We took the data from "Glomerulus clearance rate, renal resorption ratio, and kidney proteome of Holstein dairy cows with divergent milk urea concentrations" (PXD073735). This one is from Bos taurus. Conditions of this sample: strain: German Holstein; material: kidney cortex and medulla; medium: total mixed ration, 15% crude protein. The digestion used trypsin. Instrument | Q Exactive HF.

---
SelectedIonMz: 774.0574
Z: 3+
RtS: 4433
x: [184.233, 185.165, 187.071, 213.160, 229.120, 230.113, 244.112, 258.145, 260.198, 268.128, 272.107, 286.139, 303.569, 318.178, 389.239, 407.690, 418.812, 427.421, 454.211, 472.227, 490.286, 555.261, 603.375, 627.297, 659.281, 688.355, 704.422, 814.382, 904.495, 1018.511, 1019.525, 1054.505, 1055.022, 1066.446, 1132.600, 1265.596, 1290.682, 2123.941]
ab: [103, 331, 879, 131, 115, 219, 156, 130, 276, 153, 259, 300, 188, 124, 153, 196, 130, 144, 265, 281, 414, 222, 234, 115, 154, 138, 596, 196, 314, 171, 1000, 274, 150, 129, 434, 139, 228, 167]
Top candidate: GEVPC[+71.0371]TVTTASALDEATLTELK
Match confidence: very strong
Modifications: propionamide on C5
Share of listed intensity explained: 61%
Bond coverage: 11 of 21
Organism: Bos taurus
Residues the ladder does not order: G1-E2, P4-A10, S11-A12, E15-A16, L21-K22
Peaks accounted for:
* 187.07 = b2
* 229.12 = int EV
* 230.11 = int ASA
* 244.11 = int PC[+71.0371]-CO
* 258.15 = a3
* 260.20 = y2
* 268.13 = b3-H2O
* 272.11 = int PC[+71.0371]
* 286.14 = b3
* 389.24 = y3
* 490.29 = y4
* 603.38 = y5
* 704.42 = y6
* 904.50 = y8
* 1019.53 = y9
* 1132.60 = y10
* 1290.68 = y12